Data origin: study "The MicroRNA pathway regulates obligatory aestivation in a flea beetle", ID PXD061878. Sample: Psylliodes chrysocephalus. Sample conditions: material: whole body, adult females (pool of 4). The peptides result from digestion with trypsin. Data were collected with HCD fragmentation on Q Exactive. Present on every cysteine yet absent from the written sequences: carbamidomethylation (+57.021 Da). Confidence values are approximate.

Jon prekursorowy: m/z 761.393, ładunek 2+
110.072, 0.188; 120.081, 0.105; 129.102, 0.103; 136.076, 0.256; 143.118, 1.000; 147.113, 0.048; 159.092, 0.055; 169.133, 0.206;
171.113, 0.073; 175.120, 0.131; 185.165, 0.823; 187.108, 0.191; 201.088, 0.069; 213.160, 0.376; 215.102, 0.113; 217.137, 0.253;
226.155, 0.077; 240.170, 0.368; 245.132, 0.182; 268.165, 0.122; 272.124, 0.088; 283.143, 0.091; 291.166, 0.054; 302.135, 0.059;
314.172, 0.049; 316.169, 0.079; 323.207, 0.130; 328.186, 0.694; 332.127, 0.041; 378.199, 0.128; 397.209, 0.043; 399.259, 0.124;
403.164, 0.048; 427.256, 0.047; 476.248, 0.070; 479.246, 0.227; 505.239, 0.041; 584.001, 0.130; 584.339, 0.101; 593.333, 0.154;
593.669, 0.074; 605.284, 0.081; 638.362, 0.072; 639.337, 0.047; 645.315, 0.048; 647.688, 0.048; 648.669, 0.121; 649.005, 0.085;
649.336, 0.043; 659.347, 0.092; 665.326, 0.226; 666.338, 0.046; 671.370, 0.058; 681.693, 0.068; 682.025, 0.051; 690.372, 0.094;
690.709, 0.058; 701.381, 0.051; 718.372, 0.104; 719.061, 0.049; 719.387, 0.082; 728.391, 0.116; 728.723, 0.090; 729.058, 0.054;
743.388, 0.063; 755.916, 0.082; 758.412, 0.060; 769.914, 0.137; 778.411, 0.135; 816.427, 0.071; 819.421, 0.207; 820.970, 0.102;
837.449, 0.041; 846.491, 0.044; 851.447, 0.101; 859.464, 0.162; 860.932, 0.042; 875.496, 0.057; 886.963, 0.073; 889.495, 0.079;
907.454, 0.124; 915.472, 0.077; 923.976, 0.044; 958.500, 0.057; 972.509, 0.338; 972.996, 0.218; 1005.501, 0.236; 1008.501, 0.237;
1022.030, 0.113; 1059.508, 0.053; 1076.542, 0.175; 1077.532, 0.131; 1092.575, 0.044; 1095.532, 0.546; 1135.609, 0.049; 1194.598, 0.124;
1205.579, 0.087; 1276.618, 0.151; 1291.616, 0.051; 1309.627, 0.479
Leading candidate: LVDVSTELWTSGSK
Conf.: 99%
Not ruled out: none found
Modified residues: none
Backbone bonds with an ion: 11 of 13
Species: Psylliodes chrysocephalus
Ion assignments: 185.165 a2, 328.186 b3, 1095.532 y10, 1309.627 y12, 213.160 b2, 1008.501 y9, 479.246 y5, 665.326 y6, 778.411 y7, 1077.532 y10-H2O, 378.199 y4, 399.259 a4, 1194.598 y11, 907.454 y8, 129.102 y1-H2O, 302.135 internal DVS, 159.092 immonium W, 291.166 y3, 1291.616 y12-H2O, 314.172 internal VDV, 147.113 y1, 427.256 b4